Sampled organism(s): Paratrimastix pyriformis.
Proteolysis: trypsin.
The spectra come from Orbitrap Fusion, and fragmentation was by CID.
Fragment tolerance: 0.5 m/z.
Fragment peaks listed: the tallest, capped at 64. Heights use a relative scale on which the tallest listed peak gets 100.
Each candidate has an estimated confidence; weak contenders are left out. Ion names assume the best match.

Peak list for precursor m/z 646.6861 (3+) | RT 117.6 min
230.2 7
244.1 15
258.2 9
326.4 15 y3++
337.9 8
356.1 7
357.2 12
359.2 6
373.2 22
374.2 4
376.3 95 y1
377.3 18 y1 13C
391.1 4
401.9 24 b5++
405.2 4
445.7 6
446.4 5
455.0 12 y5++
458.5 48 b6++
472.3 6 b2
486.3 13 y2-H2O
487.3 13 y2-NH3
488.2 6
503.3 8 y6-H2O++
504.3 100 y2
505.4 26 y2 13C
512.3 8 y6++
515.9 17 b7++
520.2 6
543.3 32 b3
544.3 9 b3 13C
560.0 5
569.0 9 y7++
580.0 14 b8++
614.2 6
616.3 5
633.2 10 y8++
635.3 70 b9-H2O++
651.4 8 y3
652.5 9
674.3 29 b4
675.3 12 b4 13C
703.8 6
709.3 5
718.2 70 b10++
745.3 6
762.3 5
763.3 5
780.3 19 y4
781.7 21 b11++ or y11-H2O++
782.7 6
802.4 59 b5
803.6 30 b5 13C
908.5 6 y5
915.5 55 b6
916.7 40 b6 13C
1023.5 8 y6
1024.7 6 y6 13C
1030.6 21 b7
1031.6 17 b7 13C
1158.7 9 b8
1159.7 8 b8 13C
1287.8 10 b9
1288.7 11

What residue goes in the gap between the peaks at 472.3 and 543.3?
Subtraction gives 71.0, which matches the residue mass of alanine (A) (71.0).

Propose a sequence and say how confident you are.
(+229.16)-ELAMQIDQEFQK(+229.16) (99%)

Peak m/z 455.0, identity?
The ion y5++ gives the peak at m/z 455.0; it corresponds to the last 5 residues (QEFQK), charge 2+.

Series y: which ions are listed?
y1, y2, y3, y4, y5, y6, y7 and y8.